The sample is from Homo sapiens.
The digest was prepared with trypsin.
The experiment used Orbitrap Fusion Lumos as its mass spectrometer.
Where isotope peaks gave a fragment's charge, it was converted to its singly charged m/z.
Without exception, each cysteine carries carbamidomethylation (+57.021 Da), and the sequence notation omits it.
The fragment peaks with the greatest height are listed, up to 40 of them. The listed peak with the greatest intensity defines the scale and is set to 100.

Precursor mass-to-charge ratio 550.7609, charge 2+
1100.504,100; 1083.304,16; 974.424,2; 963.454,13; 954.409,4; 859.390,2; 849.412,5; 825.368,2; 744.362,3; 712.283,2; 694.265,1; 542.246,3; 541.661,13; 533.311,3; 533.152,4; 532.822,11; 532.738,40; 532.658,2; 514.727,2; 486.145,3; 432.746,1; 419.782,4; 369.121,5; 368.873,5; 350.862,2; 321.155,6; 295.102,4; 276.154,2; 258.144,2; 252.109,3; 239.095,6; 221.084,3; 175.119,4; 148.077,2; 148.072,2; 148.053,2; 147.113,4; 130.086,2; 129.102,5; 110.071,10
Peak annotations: 147.113 (y1 +K) | 276.154 (y2 +E) | 849.412 (y7) | 963.454 (y8 +N) | 252.109 (b2 +HN) | 712.283 (b6) | 825.368 (b7 +L) | 954.409 (b8 +E) | 129.102 (y1-18) | 130.086 (y1-17) | 258.144 (y2-18) | 694.265 (b6-18) | 542.246 (p-17^2+) | 110.071 (imm H)
What it could be:
1. HNNMQSLEK: almost certain
Mods: none
Chemical formula: C44H73N15O16S
Calculated mass: 1099.5080 Da
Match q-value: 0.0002
From protein: Serine palmitoyltransferase 2 (SPTLC2, O15270)
Position in protein: 282-290
Organism: Homo sapiens
Precursor neutral mass: 1099.507 Da
Residues whose order the peaks leave open: N3-S6